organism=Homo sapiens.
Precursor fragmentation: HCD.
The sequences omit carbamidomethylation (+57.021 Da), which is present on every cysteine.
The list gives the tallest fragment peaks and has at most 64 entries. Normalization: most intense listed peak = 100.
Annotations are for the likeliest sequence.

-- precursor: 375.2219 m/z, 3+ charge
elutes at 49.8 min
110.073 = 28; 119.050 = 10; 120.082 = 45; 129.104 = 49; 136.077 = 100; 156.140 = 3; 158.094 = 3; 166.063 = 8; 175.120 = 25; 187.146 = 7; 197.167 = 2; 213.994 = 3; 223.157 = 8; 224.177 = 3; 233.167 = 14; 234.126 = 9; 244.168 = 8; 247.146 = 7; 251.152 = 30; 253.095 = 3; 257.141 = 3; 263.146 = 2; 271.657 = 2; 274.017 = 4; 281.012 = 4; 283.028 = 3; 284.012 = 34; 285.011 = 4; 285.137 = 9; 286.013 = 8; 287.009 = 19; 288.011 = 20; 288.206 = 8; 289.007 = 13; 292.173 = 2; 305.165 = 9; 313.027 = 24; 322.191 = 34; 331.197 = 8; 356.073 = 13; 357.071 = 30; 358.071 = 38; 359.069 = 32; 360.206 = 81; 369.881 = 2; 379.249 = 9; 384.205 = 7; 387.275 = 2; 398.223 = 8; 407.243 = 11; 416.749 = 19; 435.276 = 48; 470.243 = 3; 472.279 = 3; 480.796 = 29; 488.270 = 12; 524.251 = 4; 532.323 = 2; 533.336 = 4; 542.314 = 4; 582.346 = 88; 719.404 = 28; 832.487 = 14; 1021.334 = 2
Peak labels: imm(H) (110.07); imm(F) (120.08); imm(Y) (136.08); y1-NH3 (158.09); y1 (175.12); int(LH-CO) (223.16); int(LH) (251.15); int(HF-CO) (257.14); b4-NH3++ (263.15); b4++ (271.66); int(HF) (285.14); y2-NH3 (305.17); y2 (322.19); y5++ (360.21); int(KLH) (379.25); int(LHF) (398.22); y6++ (416.75); y3 (435.28); y7-NH3++ (472.28); y7++ (480.80); b4 (542.31); y4 (582.35); y5 (719.40); y6 (832.49)
Top hit: YKLHFIFR [99%]
Formula: C57H82N14O10; Calculated monoisotopic mass: 1122.6338 Da